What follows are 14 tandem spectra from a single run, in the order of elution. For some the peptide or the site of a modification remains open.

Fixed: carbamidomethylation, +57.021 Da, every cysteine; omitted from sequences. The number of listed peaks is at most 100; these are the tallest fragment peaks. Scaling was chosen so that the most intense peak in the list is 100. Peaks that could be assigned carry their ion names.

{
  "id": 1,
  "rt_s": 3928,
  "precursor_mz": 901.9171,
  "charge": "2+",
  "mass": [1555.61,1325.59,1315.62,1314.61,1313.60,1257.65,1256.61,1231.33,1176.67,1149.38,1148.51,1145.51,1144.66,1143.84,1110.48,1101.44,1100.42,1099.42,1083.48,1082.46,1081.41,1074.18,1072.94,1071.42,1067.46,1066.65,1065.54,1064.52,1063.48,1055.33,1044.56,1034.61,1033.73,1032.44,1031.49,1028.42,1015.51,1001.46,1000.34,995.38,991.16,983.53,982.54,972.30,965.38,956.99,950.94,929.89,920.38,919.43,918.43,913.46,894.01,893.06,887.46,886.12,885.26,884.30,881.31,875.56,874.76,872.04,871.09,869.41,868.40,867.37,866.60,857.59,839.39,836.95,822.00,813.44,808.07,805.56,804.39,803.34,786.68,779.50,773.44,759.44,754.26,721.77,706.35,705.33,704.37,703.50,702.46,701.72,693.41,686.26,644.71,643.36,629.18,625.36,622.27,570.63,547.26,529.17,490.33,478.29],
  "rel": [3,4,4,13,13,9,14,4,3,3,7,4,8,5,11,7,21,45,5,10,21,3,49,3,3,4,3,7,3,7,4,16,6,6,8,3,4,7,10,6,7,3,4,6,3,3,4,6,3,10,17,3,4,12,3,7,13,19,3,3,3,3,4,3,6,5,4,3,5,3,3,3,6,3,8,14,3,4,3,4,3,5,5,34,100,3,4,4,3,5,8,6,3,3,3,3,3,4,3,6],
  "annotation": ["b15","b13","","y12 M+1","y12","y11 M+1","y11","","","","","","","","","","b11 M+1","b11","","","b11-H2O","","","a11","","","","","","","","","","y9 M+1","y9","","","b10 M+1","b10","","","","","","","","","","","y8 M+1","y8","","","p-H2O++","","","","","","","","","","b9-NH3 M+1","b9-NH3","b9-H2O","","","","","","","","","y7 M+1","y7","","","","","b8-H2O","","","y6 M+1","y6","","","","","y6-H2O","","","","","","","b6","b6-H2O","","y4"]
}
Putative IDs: {"SGTDEGPQLDVPETETK": "secure"}
Chemical formula: C74H119N19O33
Residues the ladder does not order: S1-E5, P7-Q8, P12-E13, T14-E15, T16-K17

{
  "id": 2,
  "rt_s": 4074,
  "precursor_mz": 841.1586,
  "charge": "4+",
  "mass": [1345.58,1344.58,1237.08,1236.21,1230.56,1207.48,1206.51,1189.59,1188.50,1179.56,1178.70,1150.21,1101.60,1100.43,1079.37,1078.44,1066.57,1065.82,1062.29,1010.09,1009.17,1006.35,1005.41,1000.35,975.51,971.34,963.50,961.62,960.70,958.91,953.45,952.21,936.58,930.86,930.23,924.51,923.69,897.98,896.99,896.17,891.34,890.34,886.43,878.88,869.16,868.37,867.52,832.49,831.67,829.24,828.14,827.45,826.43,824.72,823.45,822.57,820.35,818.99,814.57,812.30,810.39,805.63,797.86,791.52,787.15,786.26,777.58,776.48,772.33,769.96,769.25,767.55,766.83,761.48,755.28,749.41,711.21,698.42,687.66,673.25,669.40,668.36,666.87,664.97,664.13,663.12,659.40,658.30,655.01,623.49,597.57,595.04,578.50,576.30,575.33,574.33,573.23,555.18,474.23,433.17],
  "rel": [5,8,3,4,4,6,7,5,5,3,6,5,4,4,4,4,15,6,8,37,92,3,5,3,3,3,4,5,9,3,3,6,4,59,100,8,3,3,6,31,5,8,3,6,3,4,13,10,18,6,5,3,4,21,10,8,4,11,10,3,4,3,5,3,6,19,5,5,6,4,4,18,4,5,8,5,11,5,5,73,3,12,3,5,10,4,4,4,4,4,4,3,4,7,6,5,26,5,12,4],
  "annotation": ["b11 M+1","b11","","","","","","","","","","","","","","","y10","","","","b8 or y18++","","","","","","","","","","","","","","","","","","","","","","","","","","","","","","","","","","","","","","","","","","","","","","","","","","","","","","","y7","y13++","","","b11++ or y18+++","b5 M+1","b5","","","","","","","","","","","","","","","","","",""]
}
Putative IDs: {"CHSWPDPEVVHDIVRNGCHFVAIGHPLGR": "uncertain"}

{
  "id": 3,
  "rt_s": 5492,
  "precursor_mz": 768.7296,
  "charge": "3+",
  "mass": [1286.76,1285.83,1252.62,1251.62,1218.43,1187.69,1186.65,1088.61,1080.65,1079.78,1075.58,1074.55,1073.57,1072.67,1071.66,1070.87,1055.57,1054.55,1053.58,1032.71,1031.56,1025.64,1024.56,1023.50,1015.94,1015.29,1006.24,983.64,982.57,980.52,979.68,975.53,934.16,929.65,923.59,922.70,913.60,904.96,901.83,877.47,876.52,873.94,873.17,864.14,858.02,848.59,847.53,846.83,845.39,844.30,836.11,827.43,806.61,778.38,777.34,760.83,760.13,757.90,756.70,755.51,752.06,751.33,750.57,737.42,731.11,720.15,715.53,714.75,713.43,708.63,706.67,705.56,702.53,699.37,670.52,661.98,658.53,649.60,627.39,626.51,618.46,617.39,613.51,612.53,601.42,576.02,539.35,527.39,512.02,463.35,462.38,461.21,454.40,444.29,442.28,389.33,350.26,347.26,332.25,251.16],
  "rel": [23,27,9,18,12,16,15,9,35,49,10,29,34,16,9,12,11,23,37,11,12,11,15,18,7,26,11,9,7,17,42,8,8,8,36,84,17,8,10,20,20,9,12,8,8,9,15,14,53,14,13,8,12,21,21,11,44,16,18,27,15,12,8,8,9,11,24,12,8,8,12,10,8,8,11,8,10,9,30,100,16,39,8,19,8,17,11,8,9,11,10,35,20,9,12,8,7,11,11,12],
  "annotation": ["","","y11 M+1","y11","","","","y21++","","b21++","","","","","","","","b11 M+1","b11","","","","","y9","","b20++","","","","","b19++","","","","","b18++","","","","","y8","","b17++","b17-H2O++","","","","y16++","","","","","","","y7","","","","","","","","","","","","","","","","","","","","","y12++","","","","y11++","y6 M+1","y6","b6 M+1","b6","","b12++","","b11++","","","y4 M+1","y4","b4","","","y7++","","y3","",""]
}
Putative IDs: {"KVIISAPSADAPMFVCGVNAEK": "secure"}
Chemical formula: C101H166N26O31S2
Residues the ladder does not order: V2-I4, S5-A6, P7-D10

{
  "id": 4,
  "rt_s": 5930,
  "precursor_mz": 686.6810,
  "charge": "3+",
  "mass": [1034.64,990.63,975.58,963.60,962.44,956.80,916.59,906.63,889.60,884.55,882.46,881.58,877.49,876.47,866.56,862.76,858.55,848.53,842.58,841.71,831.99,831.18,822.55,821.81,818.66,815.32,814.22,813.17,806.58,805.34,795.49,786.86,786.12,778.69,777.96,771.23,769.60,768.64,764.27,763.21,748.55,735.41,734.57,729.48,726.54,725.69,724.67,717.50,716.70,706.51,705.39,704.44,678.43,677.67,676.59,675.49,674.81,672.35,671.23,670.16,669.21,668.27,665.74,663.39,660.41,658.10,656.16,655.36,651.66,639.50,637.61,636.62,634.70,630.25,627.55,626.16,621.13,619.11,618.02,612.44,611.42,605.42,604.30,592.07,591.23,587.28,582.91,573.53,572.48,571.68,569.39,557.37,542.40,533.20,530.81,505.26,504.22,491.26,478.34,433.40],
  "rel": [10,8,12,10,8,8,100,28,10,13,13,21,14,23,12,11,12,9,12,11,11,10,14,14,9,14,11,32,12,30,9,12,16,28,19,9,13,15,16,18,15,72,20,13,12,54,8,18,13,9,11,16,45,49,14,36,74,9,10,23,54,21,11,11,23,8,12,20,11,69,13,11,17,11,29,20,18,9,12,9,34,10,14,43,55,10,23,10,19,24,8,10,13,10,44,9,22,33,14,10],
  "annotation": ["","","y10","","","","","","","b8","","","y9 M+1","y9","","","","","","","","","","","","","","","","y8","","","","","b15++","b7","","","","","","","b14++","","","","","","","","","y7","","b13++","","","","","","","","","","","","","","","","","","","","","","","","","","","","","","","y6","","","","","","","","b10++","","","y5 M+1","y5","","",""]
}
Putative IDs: {"QVSTPEEIAQVATISANGDK": "probable"}
Chemical formula: C86H144N24O34
Residues the ladder does not order: Q1-E7, A9-Q10, A16-K20

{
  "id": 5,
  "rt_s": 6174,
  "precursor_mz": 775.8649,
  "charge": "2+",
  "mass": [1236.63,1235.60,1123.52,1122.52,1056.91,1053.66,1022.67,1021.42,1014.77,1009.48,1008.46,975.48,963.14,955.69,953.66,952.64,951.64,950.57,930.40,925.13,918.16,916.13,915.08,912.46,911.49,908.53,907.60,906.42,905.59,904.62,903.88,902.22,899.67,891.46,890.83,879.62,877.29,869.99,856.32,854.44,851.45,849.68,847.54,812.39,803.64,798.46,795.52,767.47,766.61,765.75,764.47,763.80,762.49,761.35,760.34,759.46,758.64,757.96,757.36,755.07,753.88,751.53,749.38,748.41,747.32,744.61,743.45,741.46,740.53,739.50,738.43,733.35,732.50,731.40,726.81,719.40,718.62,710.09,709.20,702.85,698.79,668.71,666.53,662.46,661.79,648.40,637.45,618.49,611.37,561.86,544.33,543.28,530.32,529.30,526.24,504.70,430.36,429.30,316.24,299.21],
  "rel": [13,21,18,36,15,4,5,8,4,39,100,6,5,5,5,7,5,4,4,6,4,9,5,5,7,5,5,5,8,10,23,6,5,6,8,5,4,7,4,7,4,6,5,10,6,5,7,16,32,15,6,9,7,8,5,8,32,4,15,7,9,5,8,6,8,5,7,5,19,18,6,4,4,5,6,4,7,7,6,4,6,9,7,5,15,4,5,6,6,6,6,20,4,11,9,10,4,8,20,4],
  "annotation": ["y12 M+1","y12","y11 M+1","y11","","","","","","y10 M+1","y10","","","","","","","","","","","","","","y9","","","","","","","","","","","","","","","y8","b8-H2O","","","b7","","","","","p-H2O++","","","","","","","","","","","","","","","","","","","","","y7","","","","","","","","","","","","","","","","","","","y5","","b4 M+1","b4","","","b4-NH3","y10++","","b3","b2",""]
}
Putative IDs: {"WEINPGDGAFYGPK": "secure"}
Chemical formula: C73H99N17O21
Residues the ladder does not order: W1-E2, G8-A9, F10-K14

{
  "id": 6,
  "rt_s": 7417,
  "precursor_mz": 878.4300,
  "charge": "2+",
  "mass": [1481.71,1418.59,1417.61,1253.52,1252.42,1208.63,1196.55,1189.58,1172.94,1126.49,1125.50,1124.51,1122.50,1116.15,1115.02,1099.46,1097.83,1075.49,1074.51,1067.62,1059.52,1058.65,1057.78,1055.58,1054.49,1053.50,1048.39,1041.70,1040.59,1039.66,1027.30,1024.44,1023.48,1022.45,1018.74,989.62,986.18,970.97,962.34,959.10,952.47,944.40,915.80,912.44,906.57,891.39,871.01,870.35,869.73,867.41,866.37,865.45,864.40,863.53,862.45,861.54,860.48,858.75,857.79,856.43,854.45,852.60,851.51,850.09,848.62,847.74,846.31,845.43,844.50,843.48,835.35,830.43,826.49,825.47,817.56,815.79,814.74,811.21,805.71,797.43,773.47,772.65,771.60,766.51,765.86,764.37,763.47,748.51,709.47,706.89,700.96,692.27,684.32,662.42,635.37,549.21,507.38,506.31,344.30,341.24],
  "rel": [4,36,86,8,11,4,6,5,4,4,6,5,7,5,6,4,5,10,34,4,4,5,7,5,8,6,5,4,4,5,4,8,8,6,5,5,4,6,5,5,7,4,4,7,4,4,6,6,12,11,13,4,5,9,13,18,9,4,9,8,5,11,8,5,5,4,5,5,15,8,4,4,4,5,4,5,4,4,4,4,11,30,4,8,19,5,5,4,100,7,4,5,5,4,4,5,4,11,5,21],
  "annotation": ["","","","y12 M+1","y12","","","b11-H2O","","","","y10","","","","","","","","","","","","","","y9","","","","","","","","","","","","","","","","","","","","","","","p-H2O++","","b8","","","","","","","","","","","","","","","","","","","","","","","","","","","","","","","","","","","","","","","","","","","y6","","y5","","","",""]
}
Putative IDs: {"FQDLGAAYEVLSDAEK": "uncertain"}

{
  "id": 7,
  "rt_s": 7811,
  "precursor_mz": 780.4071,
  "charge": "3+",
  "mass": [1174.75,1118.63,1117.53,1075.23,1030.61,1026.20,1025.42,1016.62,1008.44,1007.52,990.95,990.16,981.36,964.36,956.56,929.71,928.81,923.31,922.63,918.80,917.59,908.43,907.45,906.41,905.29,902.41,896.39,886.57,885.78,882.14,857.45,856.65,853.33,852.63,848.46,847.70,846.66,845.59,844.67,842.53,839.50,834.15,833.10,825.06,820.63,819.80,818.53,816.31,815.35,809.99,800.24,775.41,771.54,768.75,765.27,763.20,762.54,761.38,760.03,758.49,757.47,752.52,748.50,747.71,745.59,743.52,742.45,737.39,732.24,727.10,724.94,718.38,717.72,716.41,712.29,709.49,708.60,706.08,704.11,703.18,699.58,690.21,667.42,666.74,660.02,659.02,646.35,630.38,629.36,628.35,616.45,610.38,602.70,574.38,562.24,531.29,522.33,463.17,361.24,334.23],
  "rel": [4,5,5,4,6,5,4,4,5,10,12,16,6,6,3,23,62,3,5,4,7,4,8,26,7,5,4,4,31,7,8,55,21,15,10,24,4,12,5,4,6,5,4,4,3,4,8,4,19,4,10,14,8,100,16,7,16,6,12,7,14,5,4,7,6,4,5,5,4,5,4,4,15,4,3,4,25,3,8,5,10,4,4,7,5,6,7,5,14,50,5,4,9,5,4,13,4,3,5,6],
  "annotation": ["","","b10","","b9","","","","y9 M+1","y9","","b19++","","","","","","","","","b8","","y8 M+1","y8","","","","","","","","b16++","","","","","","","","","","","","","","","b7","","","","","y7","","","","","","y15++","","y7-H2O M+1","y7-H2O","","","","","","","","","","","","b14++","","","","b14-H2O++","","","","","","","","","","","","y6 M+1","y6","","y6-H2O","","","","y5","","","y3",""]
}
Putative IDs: {"KDLYANIVLSGGTTMFPGIADR": "secure"}
Chemical formula: C104H167N27O32S
Residues the ladder does not order: K1-I7, G11-T13, G18-I19, A20-R22

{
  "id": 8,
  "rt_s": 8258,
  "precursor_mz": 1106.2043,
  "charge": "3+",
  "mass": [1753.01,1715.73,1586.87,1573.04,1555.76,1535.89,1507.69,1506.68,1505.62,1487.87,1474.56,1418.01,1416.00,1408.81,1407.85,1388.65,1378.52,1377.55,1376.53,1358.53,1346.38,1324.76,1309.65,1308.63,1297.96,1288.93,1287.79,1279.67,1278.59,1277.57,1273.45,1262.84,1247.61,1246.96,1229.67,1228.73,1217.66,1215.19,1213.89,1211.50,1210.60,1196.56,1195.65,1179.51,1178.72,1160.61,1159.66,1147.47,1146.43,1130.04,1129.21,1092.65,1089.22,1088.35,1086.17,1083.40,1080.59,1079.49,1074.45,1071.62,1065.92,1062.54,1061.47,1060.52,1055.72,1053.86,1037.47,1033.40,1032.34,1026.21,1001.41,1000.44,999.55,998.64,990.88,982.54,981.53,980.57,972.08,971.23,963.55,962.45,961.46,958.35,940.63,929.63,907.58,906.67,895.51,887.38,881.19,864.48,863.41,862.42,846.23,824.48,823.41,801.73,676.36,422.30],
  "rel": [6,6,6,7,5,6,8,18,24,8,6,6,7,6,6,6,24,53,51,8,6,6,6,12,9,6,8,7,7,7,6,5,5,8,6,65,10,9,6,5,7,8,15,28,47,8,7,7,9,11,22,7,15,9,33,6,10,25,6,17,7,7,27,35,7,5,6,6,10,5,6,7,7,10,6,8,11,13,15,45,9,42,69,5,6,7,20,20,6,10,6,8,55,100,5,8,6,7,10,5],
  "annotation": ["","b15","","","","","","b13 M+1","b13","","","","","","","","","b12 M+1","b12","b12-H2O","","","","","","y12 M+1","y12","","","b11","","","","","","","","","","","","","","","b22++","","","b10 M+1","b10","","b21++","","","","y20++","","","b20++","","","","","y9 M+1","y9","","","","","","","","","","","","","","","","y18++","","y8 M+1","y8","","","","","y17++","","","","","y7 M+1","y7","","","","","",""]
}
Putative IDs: {"ELQDPNCAAFMVEPIQGEAGVVVPQEGYLR": "probable"}
Chemical formula: C145H226N38O47S2
Residues the ladder does not order: E1-F10, P14-I15, Q16-E18, A19-G20, P24-R30

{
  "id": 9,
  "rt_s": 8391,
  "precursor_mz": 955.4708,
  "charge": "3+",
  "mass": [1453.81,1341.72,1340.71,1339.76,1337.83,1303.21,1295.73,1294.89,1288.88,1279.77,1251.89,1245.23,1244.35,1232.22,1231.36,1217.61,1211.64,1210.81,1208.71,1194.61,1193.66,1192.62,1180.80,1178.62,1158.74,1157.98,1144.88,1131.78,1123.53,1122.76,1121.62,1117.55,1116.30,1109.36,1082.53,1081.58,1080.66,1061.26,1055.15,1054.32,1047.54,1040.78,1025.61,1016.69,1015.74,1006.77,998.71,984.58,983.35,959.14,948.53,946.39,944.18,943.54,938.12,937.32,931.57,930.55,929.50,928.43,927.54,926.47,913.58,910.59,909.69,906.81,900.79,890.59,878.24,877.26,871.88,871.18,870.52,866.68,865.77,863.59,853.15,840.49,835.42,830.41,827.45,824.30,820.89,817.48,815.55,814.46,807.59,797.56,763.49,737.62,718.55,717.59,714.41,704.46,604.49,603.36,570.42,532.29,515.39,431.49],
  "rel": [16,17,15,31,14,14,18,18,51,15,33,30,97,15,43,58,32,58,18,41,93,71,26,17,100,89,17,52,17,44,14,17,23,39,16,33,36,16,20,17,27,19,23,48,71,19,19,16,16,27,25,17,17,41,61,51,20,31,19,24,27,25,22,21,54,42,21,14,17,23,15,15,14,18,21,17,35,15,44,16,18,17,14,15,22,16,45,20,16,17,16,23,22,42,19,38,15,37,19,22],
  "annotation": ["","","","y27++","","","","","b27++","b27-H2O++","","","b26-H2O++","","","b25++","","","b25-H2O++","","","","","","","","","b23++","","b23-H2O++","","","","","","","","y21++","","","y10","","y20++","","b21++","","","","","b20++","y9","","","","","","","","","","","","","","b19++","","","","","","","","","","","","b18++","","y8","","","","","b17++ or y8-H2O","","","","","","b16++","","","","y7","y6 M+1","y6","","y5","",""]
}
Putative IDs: {"EGTVTAANASTLNDGACALVLMTATAANR": "secure"}
Chemical formula: C116H198N36O44S2
Residues the ladder does not order: E1-G2, T3-N8, S10-A16, C17-A18, N28-R29

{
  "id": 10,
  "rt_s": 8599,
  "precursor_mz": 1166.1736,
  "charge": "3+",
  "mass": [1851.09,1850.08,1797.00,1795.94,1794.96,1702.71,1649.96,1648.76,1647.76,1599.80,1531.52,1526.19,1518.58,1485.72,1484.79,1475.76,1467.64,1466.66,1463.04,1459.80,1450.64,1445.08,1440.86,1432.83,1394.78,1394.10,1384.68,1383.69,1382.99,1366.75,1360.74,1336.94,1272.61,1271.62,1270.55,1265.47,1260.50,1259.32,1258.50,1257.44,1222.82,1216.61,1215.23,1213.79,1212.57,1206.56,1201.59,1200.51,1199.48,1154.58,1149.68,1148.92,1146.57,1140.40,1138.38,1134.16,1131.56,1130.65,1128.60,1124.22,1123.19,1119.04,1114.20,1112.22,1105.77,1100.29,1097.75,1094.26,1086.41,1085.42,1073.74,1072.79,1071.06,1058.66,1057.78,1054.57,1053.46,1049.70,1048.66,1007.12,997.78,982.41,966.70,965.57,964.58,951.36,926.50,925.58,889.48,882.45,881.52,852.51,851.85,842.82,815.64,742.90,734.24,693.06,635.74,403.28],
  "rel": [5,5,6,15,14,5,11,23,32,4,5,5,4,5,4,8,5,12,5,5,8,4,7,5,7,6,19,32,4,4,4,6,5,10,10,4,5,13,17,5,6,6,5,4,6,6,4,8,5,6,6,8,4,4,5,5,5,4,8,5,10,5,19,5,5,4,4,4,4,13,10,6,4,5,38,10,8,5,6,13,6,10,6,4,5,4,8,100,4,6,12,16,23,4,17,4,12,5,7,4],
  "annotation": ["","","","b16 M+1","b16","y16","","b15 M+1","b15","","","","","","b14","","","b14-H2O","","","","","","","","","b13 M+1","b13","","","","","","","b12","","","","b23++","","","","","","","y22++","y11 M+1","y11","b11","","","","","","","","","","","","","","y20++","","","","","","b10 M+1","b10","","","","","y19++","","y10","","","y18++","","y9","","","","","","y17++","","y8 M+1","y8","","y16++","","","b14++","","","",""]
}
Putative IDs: {"(pyro)-QTFSGHESDINAITYFPNGYAFATGSDDATCR": "probable"}
Chemical formula: C152H214N40O54S
Residues the ladder does not order: Q1-I10, P17-A21, G25-R32

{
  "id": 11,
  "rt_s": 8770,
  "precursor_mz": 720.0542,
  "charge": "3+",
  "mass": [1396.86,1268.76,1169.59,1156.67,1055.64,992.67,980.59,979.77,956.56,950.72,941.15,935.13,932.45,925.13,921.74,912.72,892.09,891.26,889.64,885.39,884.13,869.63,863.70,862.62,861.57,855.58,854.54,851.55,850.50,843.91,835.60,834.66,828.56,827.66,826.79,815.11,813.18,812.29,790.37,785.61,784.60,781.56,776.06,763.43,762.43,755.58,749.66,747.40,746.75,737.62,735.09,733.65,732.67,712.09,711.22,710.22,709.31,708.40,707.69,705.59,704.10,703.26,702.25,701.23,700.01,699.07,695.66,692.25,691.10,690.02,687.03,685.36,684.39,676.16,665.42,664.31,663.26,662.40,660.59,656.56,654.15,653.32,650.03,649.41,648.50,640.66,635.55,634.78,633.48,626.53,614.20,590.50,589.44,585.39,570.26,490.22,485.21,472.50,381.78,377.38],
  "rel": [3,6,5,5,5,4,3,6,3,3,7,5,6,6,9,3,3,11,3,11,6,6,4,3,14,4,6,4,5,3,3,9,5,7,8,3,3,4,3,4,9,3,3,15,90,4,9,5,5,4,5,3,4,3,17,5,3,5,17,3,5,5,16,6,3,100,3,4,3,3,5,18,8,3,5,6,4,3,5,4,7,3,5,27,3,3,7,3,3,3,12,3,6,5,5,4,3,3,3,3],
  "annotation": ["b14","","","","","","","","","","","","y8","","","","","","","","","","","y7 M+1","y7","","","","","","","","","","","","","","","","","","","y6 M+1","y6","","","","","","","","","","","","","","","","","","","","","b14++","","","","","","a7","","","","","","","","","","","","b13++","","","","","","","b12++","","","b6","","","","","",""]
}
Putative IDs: {"GDLSVLKPTLMAAVPMIMDR": "secure"}
Chemical formula: C94H164N24O27S3
Residues the ladder does not order: G1-L6, K7-A12, P15-R20

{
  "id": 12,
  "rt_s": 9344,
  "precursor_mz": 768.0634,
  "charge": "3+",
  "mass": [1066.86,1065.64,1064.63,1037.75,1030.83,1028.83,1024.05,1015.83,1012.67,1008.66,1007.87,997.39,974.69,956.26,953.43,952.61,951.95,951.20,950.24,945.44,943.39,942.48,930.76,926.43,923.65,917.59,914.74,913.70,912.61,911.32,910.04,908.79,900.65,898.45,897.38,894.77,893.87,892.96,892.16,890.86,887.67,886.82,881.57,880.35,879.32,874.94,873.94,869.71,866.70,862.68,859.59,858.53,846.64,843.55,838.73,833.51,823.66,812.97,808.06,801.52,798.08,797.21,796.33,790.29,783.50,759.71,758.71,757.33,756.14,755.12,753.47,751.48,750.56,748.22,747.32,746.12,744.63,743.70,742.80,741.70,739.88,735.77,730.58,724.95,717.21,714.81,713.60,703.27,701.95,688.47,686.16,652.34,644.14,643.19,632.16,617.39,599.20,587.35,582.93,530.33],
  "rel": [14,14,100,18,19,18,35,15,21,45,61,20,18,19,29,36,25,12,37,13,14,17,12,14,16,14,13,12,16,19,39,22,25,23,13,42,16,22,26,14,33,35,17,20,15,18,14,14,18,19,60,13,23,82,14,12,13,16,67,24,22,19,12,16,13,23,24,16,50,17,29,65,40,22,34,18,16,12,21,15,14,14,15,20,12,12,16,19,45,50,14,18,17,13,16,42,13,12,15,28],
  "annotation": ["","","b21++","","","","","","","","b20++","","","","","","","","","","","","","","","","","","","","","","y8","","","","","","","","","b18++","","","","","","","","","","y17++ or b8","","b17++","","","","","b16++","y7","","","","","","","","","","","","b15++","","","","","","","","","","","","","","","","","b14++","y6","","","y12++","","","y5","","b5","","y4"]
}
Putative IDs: {"VQDDEVGDGTTSVVVLASELLR": "probable"}
Chemical formula: C97H164N26O38
Residues the ladder does not order: V1-E5, V6-T10, T11-V14, E19-L20

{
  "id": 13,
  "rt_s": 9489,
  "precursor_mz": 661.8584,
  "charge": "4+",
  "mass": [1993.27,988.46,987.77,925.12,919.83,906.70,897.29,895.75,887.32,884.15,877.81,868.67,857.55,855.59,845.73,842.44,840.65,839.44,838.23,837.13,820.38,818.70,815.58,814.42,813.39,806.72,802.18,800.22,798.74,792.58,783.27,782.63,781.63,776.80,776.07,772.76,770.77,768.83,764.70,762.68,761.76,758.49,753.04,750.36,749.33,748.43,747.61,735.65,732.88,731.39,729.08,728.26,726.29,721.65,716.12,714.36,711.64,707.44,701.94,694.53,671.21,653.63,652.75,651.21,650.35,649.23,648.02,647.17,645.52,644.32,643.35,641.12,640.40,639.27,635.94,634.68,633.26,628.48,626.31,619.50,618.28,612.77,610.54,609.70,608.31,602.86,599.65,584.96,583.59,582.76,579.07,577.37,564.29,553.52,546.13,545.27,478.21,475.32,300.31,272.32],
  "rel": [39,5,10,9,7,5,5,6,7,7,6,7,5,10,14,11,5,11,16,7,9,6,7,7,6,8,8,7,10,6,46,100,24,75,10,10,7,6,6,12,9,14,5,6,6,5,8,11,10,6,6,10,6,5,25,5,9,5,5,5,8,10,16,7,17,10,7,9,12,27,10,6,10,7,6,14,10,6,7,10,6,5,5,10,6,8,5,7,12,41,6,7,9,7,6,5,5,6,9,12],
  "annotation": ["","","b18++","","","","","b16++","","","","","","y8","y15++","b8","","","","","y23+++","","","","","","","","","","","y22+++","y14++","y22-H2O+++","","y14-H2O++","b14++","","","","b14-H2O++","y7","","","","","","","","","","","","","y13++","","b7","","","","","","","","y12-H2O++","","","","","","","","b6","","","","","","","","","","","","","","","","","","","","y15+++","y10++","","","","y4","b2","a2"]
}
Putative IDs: {"WLPAGDAMLQMIVIHLPSPVTAQR": "secure"}
Chemical formula: C120H194N32O31S2
Residues the ladder does not order: P3-D6, I12-I14, H15-L16, P19-V20, T21-R24

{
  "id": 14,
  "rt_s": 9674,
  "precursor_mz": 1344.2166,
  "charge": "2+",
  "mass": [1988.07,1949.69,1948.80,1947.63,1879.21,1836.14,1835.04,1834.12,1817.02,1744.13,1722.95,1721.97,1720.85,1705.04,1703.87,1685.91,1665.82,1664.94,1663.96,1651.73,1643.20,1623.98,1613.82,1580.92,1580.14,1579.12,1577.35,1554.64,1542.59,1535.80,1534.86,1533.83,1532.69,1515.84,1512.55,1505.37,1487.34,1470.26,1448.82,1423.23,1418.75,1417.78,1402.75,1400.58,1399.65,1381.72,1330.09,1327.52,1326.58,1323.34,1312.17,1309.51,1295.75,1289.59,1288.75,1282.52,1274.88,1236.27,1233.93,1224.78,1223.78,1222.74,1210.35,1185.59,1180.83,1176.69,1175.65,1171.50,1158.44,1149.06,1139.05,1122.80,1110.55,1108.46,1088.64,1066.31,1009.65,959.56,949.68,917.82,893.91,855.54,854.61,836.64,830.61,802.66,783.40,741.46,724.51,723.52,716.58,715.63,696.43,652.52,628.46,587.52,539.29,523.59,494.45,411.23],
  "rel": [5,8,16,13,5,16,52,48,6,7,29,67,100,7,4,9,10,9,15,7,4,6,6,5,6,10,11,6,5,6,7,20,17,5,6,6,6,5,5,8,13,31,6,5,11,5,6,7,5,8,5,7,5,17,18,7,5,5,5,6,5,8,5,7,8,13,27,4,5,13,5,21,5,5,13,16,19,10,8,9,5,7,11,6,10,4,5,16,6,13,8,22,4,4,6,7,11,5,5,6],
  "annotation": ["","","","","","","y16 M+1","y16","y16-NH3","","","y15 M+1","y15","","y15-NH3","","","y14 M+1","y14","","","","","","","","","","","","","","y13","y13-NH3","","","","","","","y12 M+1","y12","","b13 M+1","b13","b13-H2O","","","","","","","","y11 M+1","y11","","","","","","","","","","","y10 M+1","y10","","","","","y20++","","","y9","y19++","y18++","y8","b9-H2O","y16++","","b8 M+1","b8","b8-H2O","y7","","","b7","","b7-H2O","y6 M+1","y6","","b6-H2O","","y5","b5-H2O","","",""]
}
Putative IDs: {"SLQDIIAILGMDELSEEDKLTVVR": "secure"}
Chemical formula: C116H199N29O41S
Residues the ladder does not order: S1-D4, L20-R24

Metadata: The biological source of the sample is Magallana gigas. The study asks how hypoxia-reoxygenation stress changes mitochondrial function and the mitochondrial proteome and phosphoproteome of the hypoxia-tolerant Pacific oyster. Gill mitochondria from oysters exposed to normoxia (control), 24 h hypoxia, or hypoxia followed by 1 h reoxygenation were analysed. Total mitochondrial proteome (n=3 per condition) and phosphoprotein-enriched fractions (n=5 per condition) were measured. The sample: material: gill mitochondria; extract: phosphoprotein-enriched mitochondrial proteins. The protein sample was treated with trypsin for digestion. The fragmentation method was CID. Fragment tolerance: 0.5 m/z.